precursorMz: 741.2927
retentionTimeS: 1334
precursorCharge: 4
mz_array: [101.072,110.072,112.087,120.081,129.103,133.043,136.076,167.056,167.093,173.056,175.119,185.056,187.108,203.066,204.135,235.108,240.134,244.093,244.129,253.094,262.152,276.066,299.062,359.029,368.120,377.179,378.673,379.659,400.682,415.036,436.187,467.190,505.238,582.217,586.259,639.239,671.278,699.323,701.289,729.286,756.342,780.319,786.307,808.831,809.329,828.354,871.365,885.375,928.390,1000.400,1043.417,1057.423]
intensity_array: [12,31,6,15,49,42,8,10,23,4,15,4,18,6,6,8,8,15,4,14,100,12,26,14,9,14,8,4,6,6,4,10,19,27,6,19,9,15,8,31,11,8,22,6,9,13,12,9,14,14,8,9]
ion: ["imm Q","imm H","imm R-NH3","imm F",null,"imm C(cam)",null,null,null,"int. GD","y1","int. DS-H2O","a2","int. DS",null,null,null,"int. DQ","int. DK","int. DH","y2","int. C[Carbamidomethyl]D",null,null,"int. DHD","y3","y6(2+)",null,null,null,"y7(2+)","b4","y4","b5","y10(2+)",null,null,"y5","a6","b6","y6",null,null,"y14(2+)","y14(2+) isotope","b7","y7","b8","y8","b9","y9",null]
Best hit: DVDHDFVGDAC[Carbamidomethyl]DSDQDKDGDGH[Carbamidomethyl]QDSR
Certainty: 90%
Alternatives: nothing close
Modified residues: carbamidomethylation on C11 and carbamidomethylation on H22 | Chemical formula: C115H168N38O53S | Monoisotopic mass: 2961.1340 Da | Explained intensity: 70% | Source protein: Cartilage oligomeric matrix protein (COMP, F6U3D3) | Measured neutral mass: 2961.142 Da | Order not fixed by the main ion series: D1-H4, A10-D12, S13-D16

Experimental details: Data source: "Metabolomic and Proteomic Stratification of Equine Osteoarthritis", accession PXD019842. The sample is from Equus caballus. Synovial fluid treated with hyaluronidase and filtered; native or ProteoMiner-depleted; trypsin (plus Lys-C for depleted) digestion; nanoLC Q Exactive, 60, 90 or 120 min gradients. Digestion of the proteins employed trypsin. For these measurements the instrument was Q Exactive.